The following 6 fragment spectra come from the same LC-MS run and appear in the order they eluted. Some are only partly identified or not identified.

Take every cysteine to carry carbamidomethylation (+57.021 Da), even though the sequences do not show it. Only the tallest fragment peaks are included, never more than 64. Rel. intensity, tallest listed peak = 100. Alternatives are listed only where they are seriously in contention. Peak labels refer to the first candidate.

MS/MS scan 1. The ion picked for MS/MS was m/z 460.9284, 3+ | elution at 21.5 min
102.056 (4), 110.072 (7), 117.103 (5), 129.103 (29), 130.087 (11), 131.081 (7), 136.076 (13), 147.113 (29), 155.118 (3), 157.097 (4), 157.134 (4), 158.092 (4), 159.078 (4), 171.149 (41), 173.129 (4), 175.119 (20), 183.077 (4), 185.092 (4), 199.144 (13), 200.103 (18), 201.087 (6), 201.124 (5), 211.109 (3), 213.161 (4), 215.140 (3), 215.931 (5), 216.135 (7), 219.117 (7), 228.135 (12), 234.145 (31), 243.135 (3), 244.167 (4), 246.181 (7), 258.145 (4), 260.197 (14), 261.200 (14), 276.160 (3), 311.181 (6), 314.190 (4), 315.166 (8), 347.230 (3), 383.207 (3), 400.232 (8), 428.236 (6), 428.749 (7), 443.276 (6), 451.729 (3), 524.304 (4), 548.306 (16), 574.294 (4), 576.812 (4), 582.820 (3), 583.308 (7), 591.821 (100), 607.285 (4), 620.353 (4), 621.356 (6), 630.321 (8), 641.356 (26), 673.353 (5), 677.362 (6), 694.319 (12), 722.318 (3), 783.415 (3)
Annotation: {"y(1) +R": 175.119, "y(3) +PQ": 400.232, "y(9)++": 548.306, "y(10)++ +S": 591.821, "y(11)++ +V": 641.356, "b(2) +VV": 199.144, "y(1)-NH3": 158.092, "y(3)-NH3": 383.207, "y(10)-H2O++": 582.820, "y(10)-NH3++": 583.308, "a(2)": 171.149}
Interpretation: VVSPR[+14.0157]QQTAPQR [35%]

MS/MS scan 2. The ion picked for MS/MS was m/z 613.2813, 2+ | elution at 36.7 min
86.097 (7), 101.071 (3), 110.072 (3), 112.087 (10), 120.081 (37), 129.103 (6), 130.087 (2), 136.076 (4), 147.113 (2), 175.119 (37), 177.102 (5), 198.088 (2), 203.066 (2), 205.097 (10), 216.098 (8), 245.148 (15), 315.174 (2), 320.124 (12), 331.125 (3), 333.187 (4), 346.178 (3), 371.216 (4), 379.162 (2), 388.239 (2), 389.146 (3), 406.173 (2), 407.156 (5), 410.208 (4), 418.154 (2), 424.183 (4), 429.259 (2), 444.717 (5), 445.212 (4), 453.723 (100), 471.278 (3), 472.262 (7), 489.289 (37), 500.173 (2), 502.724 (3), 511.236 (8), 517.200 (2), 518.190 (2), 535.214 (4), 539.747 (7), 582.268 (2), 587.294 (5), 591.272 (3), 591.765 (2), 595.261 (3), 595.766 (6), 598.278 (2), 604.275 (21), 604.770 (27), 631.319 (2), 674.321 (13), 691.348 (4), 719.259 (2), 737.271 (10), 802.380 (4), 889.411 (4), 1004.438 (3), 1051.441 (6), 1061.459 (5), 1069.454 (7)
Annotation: {"y(1) +R": 175.119, "y(3) +GR": 388.239, "y(4) +T": 489.289, "y(6) +SD": 691.348, "y(6)++": 346.178, "y(7)++ +Q": 410.208, "y(8)++ +S": 453.723, "y(9)++ +D": 511.236, "y(10)++ +G": 539.747, "b(2) +FG": 205.097, "b(3) +D": 320.124, "b(4) +S": 407.156, "b(5) +Q": 535.214, "b(7) +SD": 737.271, "b(10) +TGR": 1051.441, "y(3)-NH3": 371.216, "y(4)-H2O": 471.278, "y(4)-NH3": 472.262, "y(5)-NH3": 587.294, "y(6)-NH3": 674.321, "y(7)-NH3": 802.380, "y(8)-NH3": 889.411, "y(8)-H2O++": 444.717, "y(8)-NH3++": 445.212, "y(9)-NH3": 1004.438, "y(9)-NH3++": 502.724, "y(10)-NH3": 1061.459, "b(4)-H2O": 389.146, "b(5)-H2O": 517.200, "b(5)-NH3": 518.190, "b(7)-H2O": 719.259, "a(2)": 177.102, "a(4)": 379.162, "precursor-H2O++": 604.275, "precursor-NH3++": 604.770, "internal SQ-H2O": 198.088, "internal DS": 203.066, "internal SQ": 216.098, "internal DSQ": 331.125, "internal DSQS": 418.154, "immonium Q": 101.071, "immonium R-NH3": 112.087, "immonium F": 120.081}
Interpretation: FGDSQSDTGRR [99%]

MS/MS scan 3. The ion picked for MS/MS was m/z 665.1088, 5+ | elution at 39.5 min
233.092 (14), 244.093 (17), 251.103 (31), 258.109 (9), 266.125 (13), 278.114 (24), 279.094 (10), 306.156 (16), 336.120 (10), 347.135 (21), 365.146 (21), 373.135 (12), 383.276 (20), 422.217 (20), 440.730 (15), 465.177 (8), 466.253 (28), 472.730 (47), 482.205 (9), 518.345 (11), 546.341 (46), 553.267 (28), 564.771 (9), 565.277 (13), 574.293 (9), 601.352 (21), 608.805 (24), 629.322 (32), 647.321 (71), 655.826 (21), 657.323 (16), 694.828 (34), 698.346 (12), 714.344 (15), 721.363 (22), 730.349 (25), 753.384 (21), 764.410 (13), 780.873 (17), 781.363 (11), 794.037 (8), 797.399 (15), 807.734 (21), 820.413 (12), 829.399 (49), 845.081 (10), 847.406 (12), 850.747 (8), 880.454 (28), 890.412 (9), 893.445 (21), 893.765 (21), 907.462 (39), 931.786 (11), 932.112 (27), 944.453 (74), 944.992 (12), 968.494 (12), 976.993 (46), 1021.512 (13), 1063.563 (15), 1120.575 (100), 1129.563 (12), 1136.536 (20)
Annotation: {"y(4)": 466.253, "y(7) +PM[+15.9949]H": 847.406, "y(8) +P": 944.453, "y(8)++": 472.730, "y(10) +GK": 1129.563, "y(11)++ +S": 608.805, "y(13)++ +GD": 694.828, "y(14)++ +A": 730.349, "y(15)++ +T": 780.873, "y(16)++ +P": 829.399, "y(16)+++": 553.267, "y(19)++ +PVV": 976.993, "y(22)+++ +PAH": 753.384, "y(23)+++ +Y": 807.734, "y(24)+++ +E": 850.747, "y(26)+++ +GA": 893.445, "y(27)+++ +D": 931.786, "b(3) +GGY": 278.114, "b(4) +S": 365.146, "y(8)-CH4SO": 880.454, "y(8)-CH4SO++": 440.730, "y(14)-CH4SO++": 698.346, "y(16)-CH4SO++": 797.399, "y(19)-CH4SO++": 944.992, "b(4)-H2O": 347.135, "internal YS-H2O": 233.092, "internal DGA": 244.093, "internal YS": 251.103, "internal GAE": 258.109, "internal PAH": 306.156, "internal YDG": 336.120, "internal DGAE": 373.135, "y(27)+++ M+1": 932.112}
Interpretation: GGYSYDGAEYPAHPVVPTAGDSGKPPM[+15.9949]HPGHR as its M+1 isotope [80%] or GGYSYDGAEYPAHPVVPTAGDSGKPPMH[+15.9949]PGHR as its M+1 isotope [10%]

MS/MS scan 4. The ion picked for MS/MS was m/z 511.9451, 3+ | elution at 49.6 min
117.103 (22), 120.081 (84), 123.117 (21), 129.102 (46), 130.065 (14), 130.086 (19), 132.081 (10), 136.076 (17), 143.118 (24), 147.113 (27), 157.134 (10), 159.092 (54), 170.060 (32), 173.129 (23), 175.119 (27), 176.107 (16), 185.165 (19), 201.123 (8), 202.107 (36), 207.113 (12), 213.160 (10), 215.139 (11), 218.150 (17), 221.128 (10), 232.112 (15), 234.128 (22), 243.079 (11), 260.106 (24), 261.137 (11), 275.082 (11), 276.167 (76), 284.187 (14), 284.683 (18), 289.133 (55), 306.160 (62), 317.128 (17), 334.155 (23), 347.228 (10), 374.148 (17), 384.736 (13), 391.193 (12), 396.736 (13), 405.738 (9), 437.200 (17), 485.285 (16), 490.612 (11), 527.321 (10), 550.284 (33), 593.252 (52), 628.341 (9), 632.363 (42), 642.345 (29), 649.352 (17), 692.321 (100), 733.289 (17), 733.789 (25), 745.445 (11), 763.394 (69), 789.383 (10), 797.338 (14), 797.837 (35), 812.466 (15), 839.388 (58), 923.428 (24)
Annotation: {"y(1) +K": 147.113, "y(3) +SI": 347.228, "y(6) +GEV": 632.363, "y(7) +I": 745.445, "b(5)": 527.321, "b(6) +D": 642.345, "b(7) +M[+15.9949]": 789.383, "y(1)-H2O": 129.102, "y(1)-NH3": 130.086, "y(4)-NH3++": 215.139, "precursor-CH4SO+++": 490.612}
Interpretation: AK[+14.0157]ELADM[+15.9949]IGEVSIK [25%] or AKE[+14.0157]LADM[+15.9949]IGEVSIK [10%]

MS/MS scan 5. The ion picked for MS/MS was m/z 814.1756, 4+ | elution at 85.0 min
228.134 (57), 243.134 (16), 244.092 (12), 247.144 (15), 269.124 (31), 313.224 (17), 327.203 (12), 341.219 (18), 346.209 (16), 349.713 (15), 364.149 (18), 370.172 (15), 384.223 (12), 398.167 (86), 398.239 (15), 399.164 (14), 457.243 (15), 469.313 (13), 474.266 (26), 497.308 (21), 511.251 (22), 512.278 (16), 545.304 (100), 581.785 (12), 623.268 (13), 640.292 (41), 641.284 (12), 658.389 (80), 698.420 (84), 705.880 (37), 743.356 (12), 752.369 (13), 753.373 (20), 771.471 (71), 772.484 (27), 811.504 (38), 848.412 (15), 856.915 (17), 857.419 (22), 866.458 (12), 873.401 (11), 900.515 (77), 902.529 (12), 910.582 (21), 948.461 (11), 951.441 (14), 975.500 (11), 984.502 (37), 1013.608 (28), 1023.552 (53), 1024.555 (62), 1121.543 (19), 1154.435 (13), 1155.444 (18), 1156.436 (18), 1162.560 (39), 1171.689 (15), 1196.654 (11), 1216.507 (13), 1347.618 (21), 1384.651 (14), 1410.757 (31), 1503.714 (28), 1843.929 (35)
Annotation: no ion series assigned
Interpretation: no peptide assigned

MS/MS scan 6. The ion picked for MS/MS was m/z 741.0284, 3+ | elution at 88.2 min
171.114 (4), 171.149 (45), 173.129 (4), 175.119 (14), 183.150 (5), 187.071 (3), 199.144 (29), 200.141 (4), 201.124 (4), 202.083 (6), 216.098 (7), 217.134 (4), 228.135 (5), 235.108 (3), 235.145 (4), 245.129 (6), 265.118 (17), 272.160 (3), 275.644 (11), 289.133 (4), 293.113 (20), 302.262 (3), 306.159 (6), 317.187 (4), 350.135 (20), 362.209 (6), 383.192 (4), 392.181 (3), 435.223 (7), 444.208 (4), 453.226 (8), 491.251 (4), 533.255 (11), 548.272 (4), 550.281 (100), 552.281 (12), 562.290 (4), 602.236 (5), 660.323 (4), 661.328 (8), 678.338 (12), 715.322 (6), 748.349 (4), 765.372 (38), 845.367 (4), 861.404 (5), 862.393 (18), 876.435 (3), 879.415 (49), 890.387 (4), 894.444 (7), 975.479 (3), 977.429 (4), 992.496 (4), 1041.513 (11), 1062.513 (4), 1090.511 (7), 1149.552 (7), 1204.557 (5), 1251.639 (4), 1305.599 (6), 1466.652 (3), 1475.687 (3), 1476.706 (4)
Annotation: {"y(1) +R": 175.119, "y(9)": 894.444, "y(10) +F": 1041.513, "y(12) +PI": 1251.639, "b(2) +SL": 201.124, "b(5) +YPS": 548.272, "y(9)-H2O": 876.435, "a(2)": 173.129}
Interpretation: SLYPSQFM[+15.9949]PIFGGSTGGW[+3.9949]LR [35%]

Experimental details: The sample material stems from Ectocarpus siliculosus. Sample details: strain: Ec32; material: histones from isolated nuclei; extract: acid-extracted histones, SDS-PAGE gel band, protease digest. Protease for the digest: trypsin. For these measurements the instrument was Q Exactive HF-X and fragmentation was done by HCD.